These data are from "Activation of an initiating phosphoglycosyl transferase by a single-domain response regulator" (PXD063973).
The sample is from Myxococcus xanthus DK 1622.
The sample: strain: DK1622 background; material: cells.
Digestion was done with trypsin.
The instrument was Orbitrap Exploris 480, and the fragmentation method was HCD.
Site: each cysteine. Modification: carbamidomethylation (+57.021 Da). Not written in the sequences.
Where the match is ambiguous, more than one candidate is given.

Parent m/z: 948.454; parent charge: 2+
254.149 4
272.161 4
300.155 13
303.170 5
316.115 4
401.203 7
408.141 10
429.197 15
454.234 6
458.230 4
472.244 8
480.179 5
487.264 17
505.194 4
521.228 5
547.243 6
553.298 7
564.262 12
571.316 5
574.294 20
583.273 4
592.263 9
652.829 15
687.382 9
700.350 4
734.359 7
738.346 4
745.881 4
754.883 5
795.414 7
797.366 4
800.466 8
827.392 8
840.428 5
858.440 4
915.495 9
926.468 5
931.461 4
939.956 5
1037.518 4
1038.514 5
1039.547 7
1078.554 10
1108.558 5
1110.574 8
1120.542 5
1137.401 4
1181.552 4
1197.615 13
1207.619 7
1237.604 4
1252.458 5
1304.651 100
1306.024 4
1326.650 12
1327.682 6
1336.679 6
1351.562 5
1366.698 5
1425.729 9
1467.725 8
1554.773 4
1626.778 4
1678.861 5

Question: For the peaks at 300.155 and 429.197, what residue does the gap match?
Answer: Delta = 129.042; match: glutamate (E) (residue mass 129.043).

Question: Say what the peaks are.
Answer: 487.264 (y4) | 574.294 (y5) | 687.382 (y6) | 800.466 (y7) | 915.495 (y8) | 1078.554 (y9) | 1207.619 (y10) | 1304.651 (y11) | 652.829 (y11++) | 1467.725 (y12) | 734.359 (y12++) | 300.155 (b3) | 429.197 (b4) | 592.263 (b5) | 272.161 (a3) | 401.203 (a4) | 939.956 (prec-NH3++) | 316.115 (int ADE) | 408.141 (int DEY) | 505.194 (int DEYP) | 521.228 (int EYDI)

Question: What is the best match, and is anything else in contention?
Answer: LADEYPEYDILSPQSR
Confidence: 99%
Competing matches: none

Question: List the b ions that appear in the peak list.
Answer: b3, b4 and b5.

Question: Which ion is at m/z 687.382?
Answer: The peak at m/z 687.382 comes from y6, that is, the last 6 residues (LSPQSR), charge 1+.

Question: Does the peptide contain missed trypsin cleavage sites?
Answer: Zero missed sites.

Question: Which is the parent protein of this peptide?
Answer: Glyoxalase family protein (MXAN_5527, Q1D103), residues 68 to 83.